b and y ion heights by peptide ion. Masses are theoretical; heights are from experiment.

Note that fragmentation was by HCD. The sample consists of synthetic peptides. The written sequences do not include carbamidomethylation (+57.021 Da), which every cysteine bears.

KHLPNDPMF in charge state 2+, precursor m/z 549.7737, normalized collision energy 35
166.0863=0.677 y_1
266.1612=0.366 b_2
295.6741=0.078 b_5++
297.1267=0.266 y_2
353.1876=0.287 b_6++
379.2452=1.000 b_3
394.1795=0.622 y_3
401.7140=0.374 b_7++
467.2342=0.098 b_8++
476.2980=0.077 b_4
509.2065=0.110 y_4
590.3409=0.325 b_5
705.3679=0.535 b_6
720.3021=0.240 y_6
802.4206=0.128 b_7
833.3862=0.052 y_7
933.4611=0.146 b_8

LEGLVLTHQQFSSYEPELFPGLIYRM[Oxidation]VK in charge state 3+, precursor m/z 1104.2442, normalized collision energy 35
147.1128=0.071 y_1
243.1339=0.271 b_2
246.1812=0.021 y_2
300.1554=0.494 b_3
413.2362=0.160 y_6++
413.2395=0.160 b_4
469.7782=0.023 y_7++
512.3079=0.105 b_5
546.8154=0.494 y_9++
549.3177=0.034 y_4
560.3115=0.055 b_10++
620.3495=0.158 y_10++
633.8457=0.058 b_11++
676.8916=0.035 y_11++
677.3617=0.025 b_12++
712.3810=0.143 y_5
789.9393=0.151 y_13++
825.4651=0.088 y_6
854.4606=0.037 y_14++
863.4985=0.100 b_8
866.9307=0.053 b_15++
938.5492=0.045 y_7
991.5571=0.134 b_9
995.5707=0.097 y_8
1092.6234=1.000 y_9
1119.6157=0.214 b_10
1239.6918=0.228 y_10
1266.6841=0.181 b_11
1343.6703=0.047 y_22++
1352.7759=0.063 y_11
1353.7162=0.145 b_12
1440.7482=0.070 b_13
1481.8185=0.044 y_12
1578.8712=0.217 y_13
1603.8115=0.062 b_14
1732.8541=0.209 b_15

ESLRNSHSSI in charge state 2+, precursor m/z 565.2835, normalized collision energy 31
110.0706=0.267 H immonium
132.1019=0.099 y_1
219.1339=0.166 y_2
306.1660=0.181 y_3
412.7041=1.000 b_7++
443.2249=0.164 y_4
456.2201=0.934 b_8++
499.7361=0.607 b_9++
500.7621=0.096 y_9++
687.3420=0.415 b_6
824.4009=0.522 b_7
911.4330=0.149 b_8

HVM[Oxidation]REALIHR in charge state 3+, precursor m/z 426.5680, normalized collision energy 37
175.1190=1.000 y_1
237.1346=0.171 b_2
312.1779=0.181 y_2
425.2619=0.149 y_3
609.3831=0.153 y_5
738.4257=0.075 y_6

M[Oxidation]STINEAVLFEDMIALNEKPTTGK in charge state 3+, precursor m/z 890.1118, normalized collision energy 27
147.1128=0.155 y_1
204.1343=0.174 y_2
235.0747=1.000 b_2
305.1819=0.082 y_3
336.1224=0.306 b_3
449.2065=0.089 b_4
503.2824=0.813 y_5
529.7957=0.086 y_10++
631.3774=0.275 y_6
692.2920=0.125 b_6
760.4199=0.205 y_7
763.3291=0.085 b_7
773.8927=0.075 y_14++
847.4269=0.346 y_15++
862.3975=0.107 b_8
874.4629=0.374 y_8
903.9689=0.473 y_16++
953.5032=0.256 y_17++
975.4816=0.144 b_9
987.5469=0.332 y_9
989.0217=0.296 y_18++
1053.5430=0.170 y_19++
1058.5841=0.395 y_10
1110.5645=0.497 y_20++
1132.0529=0.083 b_20++
1167.1064=0.250 y_21++
1171.6681=0.132 y_11
1217.6304=0.115 y_22++
1417.7356=0.131 y_13
1693.8466=0.074 y_15

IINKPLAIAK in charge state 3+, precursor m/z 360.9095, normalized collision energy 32
147.1128=0.454 y_1
218.1499=0.505 y_2
227.1754=0.068 b_2
306.7076=0.067 y_6++
331.2340=0.238 y_3
341.2183=0.014 b_3
370.7551=0.059 y_7++
375.7473=0.067 b_7++
402.2711=0.246 y_4
427.7766=0.064 y_8++
484.3186=0.053 y_9++
515.3552=0.103 y_5
612.4079=1.000 y_6
740.5029=0.111 y_7
750.4872=0.050 b_7
854.5458=0.050 y_8

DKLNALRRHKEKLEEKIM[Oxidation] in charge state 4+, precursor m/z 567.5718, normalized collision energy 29
166.0532=0.354 y_1
244.1292=0.082 b_2
279.1373=0.106 y_2
389.7044=0.113 y_6++
407.2323=0.030 y_3
453.7519=0.041 y_7++
454.5969=0.031 b_11+++
484.2934=0.044 b_8++
497.2952=0.298 b_12+++
518.2732=0.047 y_8++
534.9899=0.370 b_13+++
536.2748=0.155 y_4
552.8229=0.086 b_9++
578.0041=0.209 b_14+++
599.6769=0.031 y_14+++
616.8704=0.023 b_10++
621.0182=0.044 b_15+++
637.6913=0.168 y_15+++
650.8501=0.048 y_10++
663.7166=0.232 b_16+++
665.3174=0.201 y_5
675.3860=1.000 y_16+++
681.3917=0.045 b_11++
701.4113=0.263 b_17+++
745.4391=0.175 b_12++
778.4015=0.050 y_6
801.9812=0.039 b_13++
931.0237=0.023 b_15++

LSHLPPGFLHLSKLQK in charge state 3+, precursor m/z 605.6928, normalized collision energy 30
147.1128=0.039 y_1
201.1234=0.031 b_2
275.1714=0.027 y_2
338.1823=0.342 b_3
388.2554=0.026 y_3
427.2664=0.043 y_7++
451.2664=0.150 b_4
483.8084=0.013 y_8++
550.3060=0.031 b_10++
585.8533=0.010 y_10++
603.3824=0.053 y_5
634.3797=0.101 y_11++
682.9061=1.000 y_12++
716.4665=0.076 y_6
739.4481=0.144 y_13++
849.4617=0.039 b_8
853.5254=0.042 y_7
962.5458=0.041 b_9
1267.7521=0.037 y_11

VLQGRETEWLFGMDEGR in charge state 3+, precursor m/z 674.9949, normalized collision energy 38
175.1190=0.262 y_1
213.1598=0.102 b_2
232.1404=0.371 y_2
361.1830=0.673 y_3
476.2100=0.193 y_4
554.3409=0.037 b_5
607.2504=0.173 y_5
664.2719=0.865 y_6
774.3874=0.045 b_13++
784.4312=0.043 b_7
811.3403=1.000 y_7
841.8832=0.037 y_14++
905.9125=0.097 y_15++
913.4738=0.866 b_8
924.4244=0.178 y_8
1099.5531=0.326 b_9
1110.5037=0.051 y_9
1212.6372=0.050 b_10